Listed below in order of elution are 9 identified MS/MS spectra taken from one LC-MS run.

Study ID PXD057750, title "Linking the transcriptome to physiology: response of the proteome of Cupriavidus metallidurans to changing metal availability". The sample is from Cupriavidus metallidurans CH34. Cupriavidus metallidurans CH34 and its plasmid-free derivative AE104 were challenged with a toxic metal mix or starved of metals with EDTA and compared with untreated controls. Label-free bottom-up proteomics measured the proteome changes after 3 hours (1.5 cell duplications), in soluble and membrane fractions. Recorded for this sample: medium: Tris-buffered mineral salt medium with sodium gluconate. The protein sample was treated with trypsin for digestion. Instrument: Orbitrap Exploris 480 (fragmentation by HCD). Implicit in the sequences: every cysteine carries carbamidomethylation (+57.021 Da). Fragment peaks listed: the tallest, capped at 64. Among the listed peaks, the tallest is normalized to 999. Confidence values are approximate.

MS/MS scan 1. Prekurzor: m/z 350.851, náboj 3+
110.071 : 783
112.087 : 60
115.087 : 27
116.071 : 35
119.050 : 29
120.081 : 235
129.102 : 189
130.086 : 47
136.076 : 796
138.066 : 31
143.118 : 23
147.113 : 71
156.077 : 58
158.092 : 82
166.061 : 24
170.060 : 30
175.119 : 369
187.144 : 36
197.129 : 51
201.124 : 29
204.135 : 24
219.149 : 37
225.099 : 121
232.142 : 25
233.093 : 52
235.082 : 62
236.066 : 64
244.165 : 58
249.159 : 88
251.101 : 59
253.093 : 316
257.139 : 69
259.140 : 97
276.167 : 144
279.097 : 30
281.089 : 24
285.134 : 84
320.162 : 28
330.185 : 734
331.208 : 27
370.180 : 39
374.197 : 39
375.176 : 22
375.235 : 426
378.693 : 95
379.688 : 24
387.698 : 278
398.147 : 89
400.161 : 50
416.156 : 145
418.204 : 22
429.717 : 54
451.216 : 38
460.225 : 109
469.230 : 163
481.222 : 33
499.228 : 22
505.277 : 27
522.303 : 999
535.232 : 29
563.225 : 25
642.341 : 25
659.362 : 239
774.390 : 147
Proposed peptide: LYDHFVTR [99%]
Chemical formula: C49H71N13O13 | Theoretical neutral mass: 1049.5294 Da | Matched intensity: 81%
Peak annotations:
110.071 : 783 = imm H
112.087 : 60 = imm R-NH3
115.087 : 27 = none
116.071 : 35 = none
119.050 : 29 = none
120.081 : 235 = imm F
129.102 : 189 = none
130.086 : 47 = none
136.076 : 796 = imm Y
138.066 : 31 = none
143.118 : 23 = none
147.113 : 71 = none
156.077 : 58 = none
158.092 : 82 = y1-NH3
166.061 : 24 = none
170.060 : 30 = none
175.119 : 369 = y1
187.144 : 36 = none
197.129 : 51 = none
201.124 : 29 = int. VT
204.135 : 24 = none
219.149 : 37 = none
225.099 : 121 = int. DH-CO
232.142 : 25 = none
233.093 : 52 = none
235.082 : 62 = none
236.066 : 64 = none
244.165 : 58 = none
249.159 : 88 = a2
251.101 : 59 = int. YD-CO
253.093 : 316 = int. DH
257.139 : 69 = int. HF-CO
259.140 : 97 = none
276.167 : 144 = y2
279.097 : 30 = int. YD
281.089 : 24 = none
285.134 : 84 = int. HF
320.162 : 28 = none
330.185 : 734 = y5 2+
331.208 : 27 = none
370.180 : 39 = none
374.197 : 39 = none
375.176 : 22 = none
375.235 : 426 = y3
378.693 : 95 = y6-H2O 2+
379.688 : 24 = none
387.698 : 278 = y6 2+
398.147 : 89 = none
400.161 : 50 = int. DHF
416.156 : 145 = int. YDH
418.204 : 22 = none
429.717 : 54 = none
451.216 : 38 = none
460.225 : 109 = y7-H2O 2+
469.230 : 163 = y7 2+
481.222 : 33 = none
499.228 : 22 = int. DHFV
505.277 : 27 = y4-NH3
522.303 : 999 = y4
535.232 : 29 = none
563.225 : 25 = int. YDHF
642.341 : 25 = y5-NH3
659.362 : 239 = y5
774.390 : 147 = y6

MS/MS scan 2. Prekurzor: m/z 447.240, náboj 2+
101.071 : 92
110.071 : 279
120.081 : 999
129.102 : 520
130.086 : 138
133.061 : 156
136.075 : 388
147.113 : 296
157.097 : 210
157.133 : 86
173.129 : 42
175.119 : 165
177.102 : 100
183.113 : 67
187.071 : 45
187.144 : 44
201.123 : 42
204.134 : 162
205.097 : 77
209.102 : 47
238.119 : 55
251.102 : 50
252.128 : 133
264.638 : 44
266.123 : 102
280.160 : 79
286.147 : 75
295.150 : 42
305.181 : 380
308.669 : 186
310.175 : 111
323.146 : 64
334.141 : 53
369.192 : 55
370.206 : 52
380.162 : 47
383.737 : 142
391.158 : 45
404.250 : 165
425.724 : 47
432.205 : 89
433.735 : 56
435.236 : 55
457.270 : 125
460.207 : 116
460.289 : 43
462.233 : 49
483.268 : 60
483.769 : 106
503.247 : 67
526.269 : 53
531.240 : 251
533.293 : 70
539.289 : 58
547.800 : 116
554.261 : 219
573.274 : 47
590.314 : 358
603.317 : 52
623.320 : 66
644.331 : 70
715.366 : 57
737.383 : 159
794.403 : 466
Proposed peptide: VGFGEVTGK [99%]
Chemical formula: C40H64N10O13 | Theoretical neutral mass: 892.4654 Da | Matched intensity: 51%
Peak annotations:
101.071 : 92 = none
110.071 : 279 = none
120.081 : 999 = imm F
129.102 : 520 = a2
130.086 : 138 = y1-NH3
133.061 : 156 = none
136.075 : 388 = none
147.113 : 296 = y1
157.097 : 210 = b2
157.133 : 86 = none
173.129 : 42 = int. VT-CO
175.119 : 165 = none
177.102 : 100 = int. GF-CO
183.113 : 67 = int. VT-H2O
187.071 : 45 = int. GE
187.144 : 44 = none
201.123 : 42 = int. VT
204.134 : 162 = y2
205.097 : 77 = int. GF
209.102 : 47 = none
238.119 : 55 = none
251.102 : 50 = none
252.128 : 133 = none
264.638 : 44 = none
266.123 : 102 = none
280.160 : 79 = none
286.147 : 75 = none
295.150 : 42 = none
305.181 : 380 = y3
308.669 : 186 = none
310.175 : 111 = none
323.146 : 64 = none
334.141 : 53 = int. FGE
369.192 : 55 = y7 2+
370.206 : 52 = none
380.162 : 47 = none
383.737 : 142 = none
391.158 : 45 = int. GFGE
404.250 : 165 = y4
425.724 : 47 = none
432.205 : 89 = none
433.735 : 56 = none
435.236 : 55 = none
457.270 : 125 = none
460.207 : 116 = none
460.289 : 43 = none
462.233 : 49 = none
483.268 : 60 = none
483.769 : 106 = none
503.247 : 67 = none
526.269 : 53 = none
531.240 : 251 = none
533.293 : 70 = y5
539.289 : 58 = none
547.800 : 116 = none
554.261 : 219 = none
573.274 : 47 = none
590.314 : 358 = y6
603.317 : 52 = none
623.320 : 66 = none
644.331 : 70 = none
715.366 : 57 = none
737.383 : 159 = y7
794.403 : 466 = y8

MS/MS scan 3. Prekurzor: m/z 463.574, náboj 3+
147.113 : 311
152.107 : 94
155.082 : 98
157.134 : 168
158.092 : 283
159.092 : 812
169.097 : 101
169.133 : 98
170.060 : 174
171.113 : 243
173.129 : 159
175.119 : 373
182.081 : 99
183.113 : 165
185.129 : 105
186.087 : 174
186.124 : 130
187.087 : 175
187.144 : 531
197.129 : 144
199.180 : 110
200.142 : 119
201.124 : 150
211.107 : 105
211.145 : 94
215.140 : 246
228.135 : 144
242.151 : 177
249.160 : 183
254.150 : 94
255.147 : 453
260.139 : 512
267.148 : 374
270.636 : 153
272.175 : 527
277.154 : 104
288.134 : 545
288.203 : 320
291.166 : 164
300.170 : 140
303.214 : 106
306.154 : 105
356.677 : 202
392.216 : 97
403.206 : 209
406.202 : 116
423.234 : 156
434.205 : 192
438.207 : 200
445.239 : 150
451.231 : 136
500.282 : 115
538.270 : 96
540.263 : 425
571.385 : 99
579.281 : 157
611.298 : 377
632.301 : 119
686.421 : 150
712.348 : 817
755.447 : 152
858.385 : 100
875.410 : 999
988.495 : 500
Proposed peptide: ITWLYTAHNNR [99%]
Chemical formula: C63H93N19O17 | Theoretical neutral mass: 1387.6997 Da | Matched intensity: 58%
Peak annotations:
147.113 : 311 = none
152.107 : 94 = none
155.082 : 98 = none
157.134 : 168 = none
158.092 : 283 = y1-NH3
159.092 : 812 = imm W
169.097 : 101 = none
169.133 : 98 = none
170.060 : 174 = none
171.113 : 243 = none
173.129 : 159 = none
175.119 : 373 = y1
182.081 : 99 = none
183.113 : 165 = none
185.129 : 105 = none
186.087 : 174 = none
186.124 : 130 = none
187.087 : 175 = none
187.144 : 531 = a2
197.129 : 144 = b2-H2O
199.180 : 110 = none
200.142 : 119 = none
201.124 : 150 = none
211.107 : 105 = none
211.145 : 94 = none
215.140 : 246 = b2
228.135 : 144 = none
242.151 : 177 = none
249.160 : 183 = int. LY-CO
254.150 : 94 = none
255.147 : 453 = none
260.139 : 512 = int. TW-CO
267.148 : 374 = none
270.636 : 153 = y4 2+
272.175 : 527 = int. WL-CO
277.154 : 104 = int. LY
288.134 : 545 = int. TW
288.203 : 320 = none
291.166 : 164 = none
300.170 : 140 = int. WL
303.214 : 106 = none
306.154 : 105 = y5 2+
356.677 : 202 = y6 2+
392.216 : 97 = none
403.206 : 209 = y3
406.202 : 116 = none
423.234 : 156 = none
434.205 : 192 = none
438.207 : 200 = y7 2+
445.239 : 150 = none
451.231 : 136 = none
500.282 : 115 = none
538.270 : 96 = none
540.263 : 425 = y4
571.385 : 99 = none
579.281 : 157 = y9-NH3 2+
611.298 : 377 = y5
632.301 : 119 = none
686.421 : 150 = none
712.348 : 817 = y6
755.447 : 152 = none
858.385 : 100 = y7-NH3
875.410 : 999 = y7
988.495 : 500 = y8

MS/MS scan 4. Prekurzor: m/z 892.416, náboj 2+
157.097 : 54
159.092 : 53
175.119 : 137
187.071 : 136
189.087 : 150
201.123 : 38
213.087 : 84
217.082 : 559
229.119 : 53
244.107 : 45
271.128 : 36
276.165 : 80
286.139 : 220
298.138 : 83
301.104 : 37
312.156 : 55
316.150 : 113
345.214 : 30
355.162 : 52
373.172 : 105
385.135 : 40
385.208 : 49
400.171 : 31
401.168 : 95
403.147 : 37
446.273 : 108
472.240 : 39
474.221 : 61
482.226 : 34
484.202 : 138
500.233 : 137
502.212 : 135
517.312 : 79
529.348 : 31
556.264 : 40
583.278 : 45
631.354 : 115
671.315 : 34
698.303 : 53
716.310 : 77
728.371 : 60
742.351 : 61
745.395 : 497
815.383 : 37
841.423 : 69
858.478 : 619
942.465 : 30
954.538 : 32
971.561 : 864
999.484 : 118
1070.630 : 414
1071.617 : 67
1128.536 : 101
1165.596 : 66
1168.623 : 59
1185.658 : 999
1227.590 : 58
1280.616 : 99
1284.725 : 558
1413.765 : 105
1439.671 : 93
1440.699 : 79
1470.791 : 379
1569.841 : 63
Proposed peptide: WGTPDVEGTVAGEFYR [90%]
Chemical formula: C81H114N20O26 | Theoretical neutral mass: 1782.8213 Da | Matched intensity: 9%
Peak annotations:
157.097 : 54 = none
159.092 : 53 = imm W
175.119 : 137 = y1
187.071 : 136 = none
189.087 : 150 = none
201.123 : 38 = none
213.087 : 84 = none
217.082 : 559 = none
229.119 : 53 = none
244.107 : 45 = b2
271.128 : 36 = none
276.165 : 80 = none
286.139 : 220 = none
298.138 : 83 = none
301.104 : 37 = none
312.156 : 55 = none
316.150 : 113 = none
345.214 : 30 = none
355.162 : 52 = none
373.172 : 105 = none
385.135 : 40 = none
385.208 : 49 = none
400.171 : 31 = none
401.168 : 95 = none
403.147 : 37 = none
446.273 : 108 = none
472.240 : 39 = none
474.221 : 61 = none
482.226 : 34 = none
484.202 : 138 = none
500.233 : 137 = none
502.212 : 135 = none
517.312 : 79 = none
529.348 : 31 = none
556.264 : 40 = y10-NH3 2+
583.278 : 45 = none
631.354 : 115 = none
671.315 : 34 = y5
698.303 : 53 = none
716.310 : 77 = none
728.371 : 60 = none
742.351 : 61 = y6
745.395 : 497 = none
815.383 : 37 = none
841.423 : 69 = y7
858.478 : 619 = none
942.465 : 30 = y8
954.538 : 32 = none
971.561 : 864 = none
999.484 : 118 = y9
1070.630 : 414 = none
1071.617 : 67 = none
1128.536 : 101 = y10
1165.596 : 66 = none
1168.623 : 59 = none
1185.658 : 999 = none
1227.590 : 58 = y11
1280.616 : 99 = none
1284.725 : 558 = none
1413.765 : 105 = none
1439.671 : 93 = y13
1440.699 : 79 = none
1470.791 : 379 = none
1569.841 : 63 = none

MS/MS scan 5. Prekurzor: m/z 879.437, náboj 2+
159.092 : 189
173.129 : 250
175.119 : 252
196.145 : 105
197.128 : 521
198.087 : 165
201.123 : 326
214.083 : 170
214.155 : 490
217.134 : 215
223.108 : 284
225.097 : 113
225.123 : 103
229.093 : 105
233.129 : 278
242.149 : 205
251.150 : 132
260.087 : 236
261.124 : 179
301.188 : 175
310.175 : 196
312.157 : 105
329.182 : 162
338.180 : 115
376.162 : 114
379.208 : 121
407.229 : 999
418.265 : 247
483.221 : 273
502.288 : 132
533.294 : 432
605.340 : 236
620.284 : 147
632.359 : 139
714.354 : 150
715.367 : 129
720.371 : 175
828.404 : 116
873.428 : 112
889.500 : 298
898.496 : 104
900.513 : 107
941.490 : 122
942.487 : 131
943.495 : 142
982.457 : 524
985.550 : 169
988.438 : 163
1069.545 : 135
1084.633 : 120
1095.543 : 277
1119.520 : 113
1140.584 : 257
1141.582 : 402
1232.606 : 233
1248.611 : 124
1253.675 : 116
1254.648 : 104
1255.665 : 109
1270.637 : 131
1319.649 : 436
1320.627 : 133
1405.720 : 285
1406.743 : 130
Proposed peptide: SGSSWIAQLNPDVMPR [99%]
Chemical formula: C76H120N22O24S | Theoretical neutral mass: 1756.8567 Da | Matched intensity: 18%
Peak annotations:
159.092 : 189 = imm W
173.129 : 250 = none
175.119 : 252 = y1
196.145 : 105 = none
197.128 : 521 = none
198.087 : 165 = none
201.123 : 326 = none
214.083 : 170 = b3-H2O
214.155 : 490 = none
217.134 : 215 = none
223.108 : 284 = none
225.097 : 113 = none
225.123 : 103 = none
229.093 : 105 = none
233.129 : 278 = none
242.149 : 205 = none
251.150 : 132 = none
260.087 : 236 = none
261.124 : 179 = none
301.188 : 175 = none
310.175 : 196 = none
312.157 : 105 = none
329.182 : 162 = none
338.180 : 115 = none
376.162 : 114 = none
379.208 : 121 = none
407.229 : 999 = none
418.265 : 247 = none
483.221 : 273 = none
502.288 : 132 = y4
533.294 : 432 = none
605.340 : 236 = none
620.284 : 147 = none
632.359 : 139 = none
714.354 : 150 = y6
715.367 : 129 = none
720.371 : 175 = y12 2+
828.404 : 116 = y7
873.428 : 112 = none
889.500 : 298 = none
898.496 : 104 = none
900.513 : 107 = none
941.490 : 122 = y8
942.487 : 131 = y8 iso1
943.495 : 142 = y8 iso2
982.457 : 524 = none
985.550 : 169 = none
988.438 : 163 = none
1069.545 : 135 = y9
1084.633 : 120 = none
1095.543 : 277 = none
1119.520 : 113 = none
1140.584 : 257 = y10
1141.582 : 402 = b11
1232.606 : 233 = none
1248.611 : 124 = none
1253.675 : 116 = y11
1254.648 : 104 = none
1255.665 : 109 = none
1270.637 : 131 = none
1319.649 : 436 = none
1320.627 : 133 = none
1405.720 : 285 = none
1406.743 : 130 = none

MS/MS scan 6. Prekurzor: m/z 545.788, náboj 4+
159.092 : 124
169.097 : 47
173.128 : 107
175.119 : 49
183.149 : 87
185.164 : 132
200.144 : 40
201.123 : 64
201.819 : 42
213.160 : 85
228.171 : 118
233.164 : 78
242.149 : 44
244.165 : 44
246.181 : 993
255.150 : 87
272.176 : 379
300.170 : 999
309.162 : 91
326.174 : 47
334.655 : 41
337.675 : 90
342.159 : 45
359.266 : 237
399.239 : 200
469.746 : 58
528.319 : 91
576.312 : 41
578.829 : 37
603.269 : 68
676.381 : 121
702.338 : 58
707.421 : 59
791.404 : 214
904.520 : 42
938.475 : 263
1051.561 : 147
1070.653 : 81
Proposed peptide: GGFGHFVQSLVLFDEFRPK [90%]
Chemical formula: C104H150N26O26 | Theoretical neutral mass: 2179.1215 Da | Matched intensity: 18%
Peak annotations:
159.092 : 124 = none
169.097 : 47 = none
173.128 : 107 = none
175.119 : 49 = none
183.149 : 87 = none
185.164 : 132 = none
200.144 : 40 = none
201.123 : 64 = none
201.819 : 42 = none
213.160 : 85 = none
228.171 : 118 = none
233.164 : 78 = none
242.149 : 44 = none
244.165 : 44 = y2
246.181 : 993 = none
255.150 : 87 = none
272.176 : 379 = none
300.170 : 999 = none
309.162 : 91 = none
326.174 : 47 = none
334.655 : 41 = none
337.675 : 90 = none
342.159 : 45 = none
359.266 : 237 = none
399.239 : 200 = none
469.746 : 58 = y7 2+
528.319 : 91 = none
576.312 : 41 = none
578.829 : 37 = none
603.269 : 68 = b6
676.381 : 121 = y5
702.338 : 58 = b7
707.421 : 59 = none
791.404 : 214 = y6
904.520 : 42 = none
938.475 : 263 = y7
1051.561 : 147 = y8
1070.653 : 81 = none

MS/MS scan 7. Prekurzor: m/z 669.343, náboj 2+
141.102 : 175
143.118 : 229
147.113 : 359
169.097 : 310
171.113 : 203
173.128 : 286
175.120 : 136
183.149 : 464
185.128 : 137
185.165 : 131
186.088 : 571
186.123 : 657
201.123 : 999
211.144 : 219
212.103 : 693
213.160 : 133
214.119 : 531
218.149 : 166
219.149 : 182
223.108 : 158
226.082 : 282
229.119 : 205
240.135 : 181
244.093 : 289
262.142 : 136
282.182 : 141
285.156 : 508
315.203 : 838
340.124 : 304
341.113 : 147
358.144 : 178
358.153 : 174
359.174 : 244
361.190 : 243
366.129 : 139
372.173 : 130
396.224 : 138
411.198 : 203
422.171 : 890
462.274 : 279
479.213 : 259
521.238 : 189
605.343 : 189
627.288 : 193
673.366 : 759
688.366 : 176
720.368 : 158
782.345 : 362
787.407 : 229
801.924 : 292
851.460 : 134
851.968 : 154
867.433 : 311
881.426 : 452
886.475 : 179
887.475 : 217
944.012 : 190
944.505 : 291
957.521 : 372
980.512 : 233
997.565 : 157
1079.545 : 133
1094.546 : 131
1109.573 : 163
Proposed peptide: DIEIFDVMSLR [90%]
Chemical formula: C59H96N14O19S | Theoretical neutral mass: 1336.6697 Da | Matched intensity: 13%
Peak annotations:
141.102 : 175 = none
143.118 : 229 = none
147.113 : 359 = none
169.097 : 310 = none
171.113 : 203 = none
173.128 : 286 = none
175.120 : 136 = y1
183.149 : 464 = none
185.128 : 137 = none
185.165 : 131 = none
186.088 : 571 = none
186.123 : 657 = none
201.123 : 999 = a2
211.144 : 219 = none
212.103 : 693 = none
213.160 : 133 = none
214.119 : 531 = none
218.149 : 166 = none
219.149 : 182 = none
223.108 : 158 = none
226.082 : 282 = none
229.119 : 205 = b2
240.135 : 181 = none
244.093 : 289 = none
262.142 : 136 = none
282.182 : 141 = none
285.156 : 508 = none
315.203 : 838 = none
340.124 : 304 = none
341.113 : 147 = none
358.144 : 178 = none
358.153 : 174 = none
359.174 : 244 = none
361.190 : 243 = none
366.129 : 139 = none
372.173 : 130 = none
396.224 : 138 = none
411.198 : 203 = none
422.171 : 890 = none
462.274 : 279 = none
479.213 : 259 = none
521.238 : 189 = none
605.343 : 189 = y5
627.288 : 193 = none
673.366 : 759 = none
688.366 : 176 = none
720.368 : 158 = y6
782.345 : 362 = none
787.407 : 229 = none
801.924 : 292 = none
851.460 : 134 = none
851.968 : 154 = none
867.433 : 311 = y7
881.426 : 452 = none
886.475 : 179 = none
887.475 : 217 = none
944.012 : 190 = none
944.505 : 291 = none
957.521 : 372 = none
980.512 : 233 = y8
997.565 : 157 = none
1079.545 : 133 = none
1094.546 : 131 = none
1109.573 : 163 = y9

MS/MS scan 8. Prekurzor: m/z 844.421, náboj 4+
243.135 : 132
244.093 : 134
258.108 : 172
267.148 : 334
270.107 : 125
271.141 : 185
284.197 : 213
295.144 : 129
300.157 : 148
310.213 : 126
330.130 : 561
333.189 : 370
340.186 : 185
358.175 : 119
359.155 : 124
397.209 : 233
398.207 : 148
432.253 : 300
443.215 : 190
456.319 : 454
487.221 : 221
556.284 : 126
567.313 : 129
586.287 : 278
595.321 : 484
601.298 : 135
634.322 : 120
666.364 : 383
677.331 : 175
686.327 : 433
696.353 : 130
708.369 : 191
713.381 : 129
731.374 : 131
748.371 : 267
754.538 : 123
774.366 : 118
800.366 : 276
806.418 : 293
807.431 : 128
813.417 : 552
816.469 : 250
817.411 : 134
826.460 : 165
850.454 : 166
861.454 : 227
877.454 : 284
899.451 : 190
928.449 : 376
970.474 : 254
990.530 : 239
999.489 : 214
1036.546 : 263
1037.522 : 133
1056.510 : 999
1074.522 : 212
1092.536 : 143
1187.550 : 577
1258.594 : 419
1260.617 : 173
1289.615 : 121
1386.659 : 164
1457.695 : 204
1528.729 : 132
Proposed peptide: FFDGPIALSGSIATGEAVLAAQAMGADFAYVGTR [99%]
Chemical formula: C152H232N38O47S | Theoretical neutral mass: 3373.6653 Da | Matched intensity: 52%
Peak annotations:
243.135 : 132 = none
244.093 : 134 = int. GAD
258.108 : 172 = int. GEA
267.148 : 334 = a2
270.107 : 125 = int. DGP
271.141 : 185 = int. AAQ
284.197 : 213 = int. AVL
295.144 : 129 = b2
300.157 : 148 = int. EAV
310.213 : 126 = none
330.130 : 561 = none
333.189 : 370 = y3
340.186 : 185 = none
358.175 : 119 = none
359.155 : 124 = int. ATGE
397.209 : 233 = none
398.207 : 148 = y7-H2O 2+
432.253 : 300 = y4
443.215 : 190 = none
456.319 : 454 = none
487.221 : 221 = none
556.284 : 126 = none
567.313 : 129 = none
586.287 : 278 = none
595.321 : 484 = y5
601.298 : 135 = none
634.322 : 120 = none
666.364 : 383 = y6
677.331 : 175 = b6
686.327 : 433 = none
696.353 : 130 = none
708.369 : 191 = none
713.381 : 129 = none
731.374 : 131 = none
748.371 : 267 = b7
754.538 : 123 = none
774.366 : 118 = none
800.366 : 276 = none
806.418 : 293 = none
807.431 : 128 = none
813.417 : 552 = y7
816.469 : 250 = none
817.411 : 134 = none
826.460 : 165 = none
850.454 : 166 = none
861.454 : 227 = b8
877.454 : 284 = none
899.451 : 190 = none
928.449 : 376 = y8
970.474 : 254 = none
990.530 : 239 = none
999.489 : 214 = y9
1036.546 : 263 = none
1037.522 : 133 = none
1056.510 : 999 = y10
1074.522 : 212 = b11-H2O
1092.536 : 143 = b11
1187.550 : 577 = y11
1258.594 : 419 = y12
1260.617 : 173 = none
1289.615 : 121 = none
1386.659 : 164 = y13
1457.695 : 204 = y14
1528.729 : 132 = y15

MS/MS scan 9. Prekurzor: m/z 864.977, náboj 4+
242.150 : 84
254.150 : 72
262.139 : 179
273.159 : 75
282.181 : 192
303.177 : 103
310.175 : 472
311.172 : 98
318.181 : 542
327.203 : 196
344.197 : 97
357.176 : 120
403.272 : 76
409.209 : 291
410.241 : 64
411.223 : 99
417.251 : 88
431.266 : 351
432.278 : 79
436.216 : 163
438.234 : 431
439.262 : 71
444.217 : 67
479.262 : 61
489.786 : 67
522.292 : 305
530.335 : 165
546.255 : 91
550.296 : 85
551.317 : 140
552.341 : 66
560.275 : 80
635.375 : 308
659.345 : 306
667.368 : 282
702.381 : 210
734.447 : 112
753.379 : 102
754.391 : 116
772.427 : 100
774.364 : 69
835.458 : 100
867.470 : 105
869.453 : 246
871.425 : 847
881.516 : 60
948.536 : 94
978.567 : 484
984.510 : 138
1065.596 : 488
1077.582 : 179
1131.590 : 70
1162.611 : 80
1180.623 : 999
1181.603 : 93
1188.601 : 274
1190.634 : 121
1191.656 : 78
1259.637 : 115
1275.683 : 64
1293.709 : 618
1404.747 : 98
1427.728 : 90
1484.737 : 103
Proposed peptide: AFVLVPLVELDPAIEIPGVGPAAGFLPDVQEQR [90%]
Chemical formula: C161H254N38O46 | Theoretical neutral mass: 3455.8704 Da | Matched intensity: 39%
Peak annotations:
242.150 : 84 = none
254.150 : 72 = int. PGV
262.139 : 179 = none
273.159 : 75 = none
282.181 : 192 = int. PAI
303.177 : 103 = y2
310.175 : 472 = none
311.172 : 98 = int. PGVG
318.181 : 542 = b3
327.203 : 196 = none
344.197 : 97 = none
357.176 : 120 = int. VQE
403.272 : 76 = a4
409.209 : 291 = none
410.241 : 64 = none
411.223 : 99 = int. PAIE
417.251 : 88 = none
431.266 : 351 = b4
432.278 : 79 = none
436.216 : 163 = y7 2+
438.234 : 431 = none
439.262 : 71 = none
444.217 : 67 = none
479.262 : 61 = int. PGVGPA
489.786 : 67 = none
522.292 : 305 = none
530.335 : 165 = b5
546.255 : 91 = none
550.296 : 85 = none
551.317 : 140 = none
552.341 : 66 = int. PLVEL
560.275 : 80 = y4
635.375 : 308 = none
659.345 : 306 = y5
667.368 : 282 = int. PLVELD
702.381 : 210 = none
734.447 : 112 = none
753.379 : 102 = none
754.391 : 116 = none
772.427 : 100 = none
774.364 : 69 = y6
835.458 : 100 = none
867.470 : 105 = none
869.453 : 246 = y17 2+
871.425 : 847 = y7
881.516 : 60 = none
948.536 : 94 = none
978.567 : 484 = none
984.510 : 138 = y8
1065.596 : 488 = none
1077.582 : 179 = none
1131.590 : 70 = y9
1162.611 : 80 = none
1180.623 : 999 = none
1181.603 : 93 = none
1188.601 : 274 = y10
1190.634 : 121 = none
1191.656 : 78 = none
1259.637 : 115 = y11
1275.683 : 64 = none
1293.709 : 618 = none
1404.747 : 98 = none
1427.728 : 90 = y13
1484.737 : 103 = y14